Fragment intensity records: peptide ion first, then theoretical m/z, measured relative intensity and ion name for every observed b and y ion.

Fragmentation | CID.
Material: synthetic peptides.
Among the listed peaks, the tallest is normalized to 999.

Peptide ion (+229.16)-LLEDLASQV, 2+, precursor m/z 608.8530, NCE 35
246.145 94 y2
333.177 189 y3
343.254 27 b1
404.214 67 y4
456.338 27 b2
517.298 27 y5
585.381 108 b3
632.325 27 y6
700.408 121 b4
761.368 13 y7
813.492 364 b5
874.452 13 y8
884.529 999 b6
971.561 337 b7
1099.620 27 b8

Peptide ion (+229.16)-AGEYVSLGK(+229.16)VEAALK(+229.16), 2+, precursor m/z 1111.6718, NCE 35
358.229 40 b2
376.276 999 y1
487.271 509 b3
489.360 480 y2
560.397 260 y3
608.905 80 y7²⁺
631.434 420 y4
637.416 150 y8²⁺
650.335 559 b4
682.403 210 b9²⁺
693.958 80 y9²⁺
731.937 200 b10²⁺
737.474 220 y10²⁺
749.403 529 b5
760.477 519 y5
787.008 220 y11²⁺
796.458 539 b11²⁺
831.977 440 b12²⁺
836.435 430 b6
859.545 519 y6
867.496 889 b13²⁺
868.540 380 y12²⁺
924.038 779 b14²⁺
933.061 250 y13²⁺
949.519 270 b7
961.572 669 y14²⁺
1006.541 360 b8
1216.803 170 y7
1273.824 769 y8
1363.799 370 b9
1386.908 350 y9
1462.867 360 b10
1473.940 899 y10
1573.009 190 y11
1591.910 490 b11
1662.947 340 b12
1733.984 290 b13
1736.072 170 y12
1847.068 500 b14
1865.115 110 y13
1922.136 90 y14

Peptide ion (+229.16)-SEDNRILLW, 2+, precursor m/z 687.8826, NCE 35
205.097 10 y1
317.202 20 b1
318.181 30 y2
407.750 20 y6²⁺
416.212 110 b5²⁺
446.245 70 b2
472.754 80 b6²⁺
529.785 270 y8²⁺
561.272 959 b3
585.838 450 b8²⁺
675.315 10 b4
700.450 10 y5
814.493 999 y6
831.416 10 b5
929.520 50 y7
1057.584 30 b7
1058.563 30 y8
1170.668 20 b8

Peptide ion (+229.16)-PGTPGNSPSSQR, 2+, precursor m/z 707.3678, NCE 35
303.178 10 y2
384.244 170 b2
390.210 20 y3
416.699 10 y8²⁺
465.225 10 y9²⁺
485.292 559 b3
544.260 10 y11²⁺
574.294 150 y5
639.366 50 b5
661.326 120 y6
753.409 180 b6
775.369 20 y7
832.391 40 y8
840.441 350 b7
929.444 999 y9
937.494 10 b8
1024.526 70 b9
1030.491 80 y10
1087.513 110 y11
1111.558 50 b10
1239.617 150 b11

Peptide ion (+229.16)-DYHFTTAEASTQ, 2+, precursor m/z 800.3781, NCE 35
248.124 49 y2
345.197 262 b1
497.745 33 b6²⁺
508.260 33 b2
533.264 49 b7²⁺
535.236 49 y5
597.785 557 b8²⁺
606.273 65 y6
628.283 33 y11²⁺
633.304 999 b9²⁺
645.319 197 b3
676.820 508 b10²⁺
707.321 98 y7
727.344 982 b11²⁺
792.388 606 b4
893.435 98 b5
955.437 33 y9
994.483 98 b6
1065.520 98 b7
1194.563 164 b8
1255.559 98 y11
1265.600 164 b9
1352.632 82 b10
1453.680 16 b11

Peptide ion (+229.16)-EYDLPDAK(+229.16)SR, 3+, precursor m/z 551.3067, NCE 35
345.727 380 y4²⁺
359.213 20 b1
403.240 40 y5²⁺
451.766 40 y6²⁺
508.309 999 y7²⁺
522.276 10 b2
637.303 480 b3
647.354 30 y9²⁺
695.885 20 b8²⁺
739.401 30 b9²⁺
750.387 50 b4
962.467 90 b6

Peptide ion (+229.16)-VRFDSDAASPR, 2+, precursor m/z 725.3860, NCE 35
272.172 40 y2
329.239 20 b1
359.204 20 y3
430.241 10 y4
475.251 60 b6²⁺
483.220 50 y9²⁺
485.340 40 b2
501.278 999 y5
546.288 20 b8²⁺
561.270 10 y10²⁺
589.804 40 b9²⁺
616.305 20 y6
632.408 20 b3
638.330 40 b10²⁺
703.337 470 y7
747.435 410 b4
818.364 20 y8
834.467 10 b5
949.494 959 b6
965.432 60 y9
1020.531 20 b7
1091.568 50 b8
1178.600 70 b9
1275.653 40 b10

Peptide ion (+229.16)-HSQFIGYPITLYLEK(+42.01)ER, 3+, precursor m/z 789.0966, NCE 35
291.664 40 b3²⁺
304.162 100 y2
358.701 10 y5²⁺
365.198 120 b4²⁺
367.229 60 b1
421.740 100 b5²⁺
440.232 20 y6²⁺
450.250 579 b6²⁺
474.267 330 y3
496.774 30 y7²⁺
531.782 669 b7²⁺
547.298 150 y8²⁺
580.309 180 b8²⁺
582.320 60 b3
603.310 649 y4
636.851 340 b9²⁺
652.366 809 y10²⁺
687.374 330 b10²⁺
716.394 460 y5
729.388 170 b4
733.898 539 y11²⁺
743.916 490 b11²⁺
762.409 150 y12²⁺
818.951 50 y13²⁺
825.448 719 b12²⁺
842.472 80 b5
879.457 859 y6
881.990 999 b13²⁺
892.485 30 y14²⁺
899.494 120 b6
946.511 769 b14²⁺
992.541 200 y7
1000.030 10 y16²⁺
1031.564 500 b15²⁺
1062.557 689 b7
1093.589 300 y8
1096.085 360 b16²⁺
1159.610 20 b8
1206.673 120 y9
1303.726 380 y10
1466.789 20 y11
1523.810 10 y12

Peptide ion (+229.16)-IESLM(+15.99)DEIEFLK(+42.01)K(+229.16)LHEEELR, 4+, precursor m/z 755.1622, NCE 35
288.203 180 y2
343.254 40 b1
406.698 40 y6²⁺
417.246 40 y3
428.249 30 y8³⁺
463.241 30 y7²⁺
472.297 70 b2
546.288 100 y4
559.329 90 b3
571.668 100 y11³⁺
614.682 170 y12³⁺
641.869 290 y8²⁺
652.377 230 y13³⁺
672.413 260 b4
675.331 200 y5
695.391 180 y14³⁺
698.392 90 b13³⁺
726.922 340 y9²⁺
733.733 529 y15³⁺
781.773 70 b15³⁺
782.745 80 y16³⁺
783.464 400 y10²⁺
812.390 260 y6
819.448 170 b5
820.440 70 y17³⁺
824.787 190 b16³⁺
849.451 20 y18³⁺
856.998 619 y11²⁺
867.801 40 b17³⁺
868.455 80 b12²⁺
892.465 80 y19³⁺
910.815 999 b18³⁺
921.520 889 y12²⁺
925.474 120 y7
934.475 170 b6
948.510 160 b19³⁺
978.062 460 y13²⁺
1042.583 70 y14²⁺
1047.084 90 b13²⁺
1063.518 280 b7
1100.097 210 y15²⁺
1103.626 110 b14²⁺
1173.614 30 y16²⁺
1176.602 60 b8
1230.156 10 y17²⁺
1282.732 10 y8
1305.645 60 b9
1565.797 20 b11

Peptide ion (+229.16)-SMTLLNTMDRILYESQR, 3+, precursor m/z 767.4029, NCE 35
303.178 10 y2
317.202 50 b1
341.661 10 y5²⁺
390.210 280 y3
448.243 40 b2
519.252 100 y4
532.796 999 y8²⁺
549.290 140 b3
590.309 50 y9²⁺
655.830 70 y10²⁺
662.374 320 b4
682.315 290 y5
696.862 430 b10²⁺
706.354 100 y11²⁺
753.404 170 b11²⁺
775.459 200 b5
795.400 300 y6
809.947 420 b12²⁺
819.917 50 y13²⁺
876.459 100 y14²⁺
889.501 140 b6
891.478 380 b13²⁺
908.484 280 y7
926.983 150 y15²⁺
956.000 999 b14²⁺
990.549 220 b7
992.503 220 y16²⁺
999.516 190 b15²⁺
1063.545 330 b16²⁺
1064.585 300 y8
1121.590 50 b8
1236.617 350 b9